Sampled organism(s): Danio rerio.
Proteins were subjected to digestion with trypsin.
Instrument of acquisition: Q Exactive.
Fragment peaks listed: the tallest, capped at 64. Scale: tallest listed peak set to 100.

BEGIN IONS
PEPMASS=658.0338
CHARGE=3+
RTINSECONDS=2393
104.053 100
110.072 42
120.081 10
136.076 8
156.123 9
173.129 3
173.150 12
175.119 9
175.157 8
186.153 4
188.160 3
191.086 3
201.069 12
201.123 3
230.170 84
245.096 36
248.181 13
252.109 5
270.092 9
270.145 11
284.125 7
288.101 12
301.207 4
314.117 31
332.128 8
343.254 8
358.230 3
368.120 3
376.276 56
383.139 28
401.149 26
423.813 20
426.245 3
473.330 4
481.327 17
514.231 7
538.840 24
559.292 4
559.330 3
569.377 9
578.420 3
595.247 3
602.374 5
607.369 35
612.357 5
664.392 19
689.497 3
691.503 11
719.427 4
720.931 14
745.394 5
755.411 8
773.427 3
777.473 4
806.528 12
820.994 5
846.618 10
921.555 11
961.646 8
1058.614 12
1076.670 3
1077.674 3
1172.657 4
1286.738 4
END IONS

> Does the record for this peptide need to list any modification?
Yes. On the peptide: acetylation on the N-terminus, a TMT 6/10/11-plex tag on K12 and a TMT 6/10/11-plex tag on K13.

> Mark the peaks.
104.053: M immonium, 110.072: H immonium, 173.129: SI-CO internal, 201.123: SI internal, 230.170: whole tag, 245.096: b_2, 252.109: NH internal, 314.117: b_3-H2O, 332.128: b_3, 368.120: HDD internal, 376.276: y_1, 401.149: b_4-H2O, 423.813: y_3²⁺, 481.327: y_4²⁺, 514.231: b_5-H2O, 538.840: y_5²⁺, 607.369: y_6²⁺, 664.392: y_7²⁺, 720.931: y_8²⁺, 777.473: y_9²⁺, 820.994: y_10²⁺, 846.618: y_3, 961.646: y_4, 1076.670: y_5, 1077.674: y_5 isotope

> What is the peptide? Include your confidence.
#1 (ac)-AMSSILNHDDIK(tmt)K(tmt) (almost certain, 99%)

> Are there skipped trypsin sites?
Missed cleavage count: 1; located after K12.